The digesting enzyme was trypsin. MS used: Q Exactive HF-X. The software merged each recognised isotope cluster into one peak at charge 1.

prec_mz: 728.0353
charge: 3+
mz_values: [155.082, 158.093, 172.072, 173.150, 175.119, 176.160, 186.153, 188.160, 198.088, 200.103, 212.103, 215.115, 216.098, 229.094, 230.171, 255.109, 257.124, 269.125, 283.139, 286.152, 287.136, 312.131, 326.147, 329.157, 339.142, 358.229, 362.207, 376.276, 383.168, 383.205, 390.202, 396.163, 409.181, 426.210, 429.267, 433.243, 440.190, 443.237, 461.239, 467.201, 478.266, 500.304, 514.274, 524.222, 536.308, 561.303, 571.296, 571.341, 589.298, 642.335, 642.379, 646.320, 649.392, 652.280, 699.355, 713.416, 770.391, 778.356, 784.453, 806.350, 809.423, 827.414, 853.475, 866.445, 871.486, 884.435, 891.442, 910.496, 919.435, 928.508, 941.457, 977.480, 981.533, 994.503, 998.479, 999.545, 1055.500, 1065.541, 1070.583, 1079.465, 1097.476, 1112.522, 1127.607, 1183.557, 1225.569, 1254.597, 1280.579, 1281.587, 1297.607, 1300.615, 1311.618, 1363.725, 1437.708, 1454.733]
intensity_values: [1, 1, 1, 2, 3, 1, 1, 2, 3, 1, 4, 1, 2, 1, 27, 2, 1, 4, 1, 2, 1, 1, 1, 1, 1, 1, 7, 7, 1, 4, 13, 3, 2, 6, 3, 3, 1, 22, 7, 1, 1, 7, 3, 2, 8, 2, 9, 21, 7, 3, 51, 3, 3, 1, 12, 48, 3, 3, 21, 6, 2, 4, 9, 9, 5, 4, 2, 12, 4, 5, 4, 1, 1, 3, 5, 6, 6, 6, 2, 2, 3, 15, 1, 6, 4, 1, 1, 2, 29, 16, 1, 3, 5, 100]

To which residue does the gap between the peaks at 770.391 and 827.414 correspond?
The interval measures 57.023 and matches glycine (G), residue mass 57.021.

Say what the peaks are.
175.119 -> y1+; 443.237 -> y5+; 514.274 -> y6+; 571.296 -> y7+; 286.152 -> y7++; 642.335 -> y8+; 699.355 -> y9+; 770.391 -> y10+; 827.414 -> y11+; 884.435 -> y12+; 941.457 -> y13+; 998.479 -> y14+; 1055.500 -> y15+; 1112.522 -> y16+; 1183.557 -> y17+; 1254.597 -> y18+; 1311.618 -> y19+; 358.229 -> b2+; 429.267 -> b3+; 500.304 -> b4+; 571.341 -> b5+; 642.379 -> b6+; 713.416 -> b7+; 784.453 -> b8+; 871.486 -> b9+; 928.508 -> b10+; 999.545 -> b11+; 1070.583 -> b12+; 1127.607 -> b13+; 158.093 -> y1-NH3+; 215.115 -> y2-NH3+; 329.157 -> y4-NH3+; 426.210 -> y5-NH3+; 853.475 -> b9-H2O+; 910.496 -> b10-H2O+; 981.533 -> b11-H2O+; 155.082 -> int. PG; 172.072 -> int. GGG; 198.088 -> int. ASG-H2O; 200.103 -> int. GAA; 212.103 -> int. PGG; 216.098 -> int. ASG; 229.094 -> int. GGGG; 257.124 -> int. GAAG; 269.125 -> int. PGGG; 283.139 -> int. GAPG; 287.136 -> int. AASG; 230.171 -> whole tag

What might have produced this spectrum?
- [TMT6plex]-GAAAAAAASGAAGGGGGGAGAGAPGGGR - 99%

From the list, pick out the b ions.
b2, b3, b4, b5, b6, b7, b8, b9, b10, b11, b12 and b13.

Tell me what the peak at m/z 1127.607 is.
m/z 1127.607, ion b13+, the first 13 residues (GAAAAAAASGAAG), charge 1+.

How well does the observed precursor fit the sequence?
A theoretical m/z of 728.0352 puts the error at +0.1 ppm.